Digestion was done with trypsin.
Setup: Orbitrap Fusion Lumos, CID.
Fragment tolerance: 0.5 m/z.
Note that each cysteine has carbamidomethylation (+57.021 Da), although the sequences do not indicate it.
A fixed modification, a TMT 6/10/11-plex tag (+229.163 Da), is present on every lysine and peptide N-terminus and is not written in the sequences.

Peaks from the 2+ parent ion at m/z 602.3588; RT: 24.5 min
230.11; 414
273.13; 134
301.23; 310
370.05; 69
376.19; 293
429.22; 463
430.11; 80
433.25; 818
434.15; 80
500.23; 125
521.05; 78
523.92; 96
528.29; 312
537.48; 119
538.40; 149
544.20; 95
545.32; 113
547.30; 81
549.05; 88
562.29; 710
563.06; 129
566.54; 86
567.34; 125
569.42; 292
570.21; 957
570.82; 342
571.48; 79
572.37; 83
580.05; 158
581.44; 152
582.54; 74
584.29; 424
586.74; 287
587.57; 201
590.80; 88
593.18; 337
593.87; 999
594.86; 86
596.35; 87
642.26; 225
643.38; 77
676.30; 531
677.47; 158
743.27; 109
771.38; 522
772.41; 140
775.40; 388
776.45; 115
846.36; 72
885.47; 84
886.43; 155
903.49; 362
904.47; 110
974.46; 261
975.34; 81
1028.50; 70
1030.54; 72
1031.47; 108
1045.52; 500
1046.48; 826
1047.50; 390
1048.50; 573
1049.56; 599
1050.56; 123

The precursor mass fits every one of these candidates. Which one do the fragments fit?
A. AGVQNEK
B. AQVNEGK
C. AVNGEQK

Select B (AQVNEGK).

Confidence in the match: 0.99
Peak assignments:
273.13 → a1
301.23 → b1
376.19 → y1
429.22 → b2
430.11 → b2 13C
433.25 → y2
434.15 → y2 13C
500.23 → a3
528.29 → b3
545.32 → y3-NH3
562.29 → y3
593.18 → prec-H2O^2
642.26 → b4
643.38 → b4 13C
676.30 → y4
677.47 → y4 13C
771.38 → b5
772.41 → b5 13C
775.40 → y5
776.45 → y5 13C
885.47 → y6-H2O
886.43 → y6-NH3
903.49 → y6
904.47 → y6 13C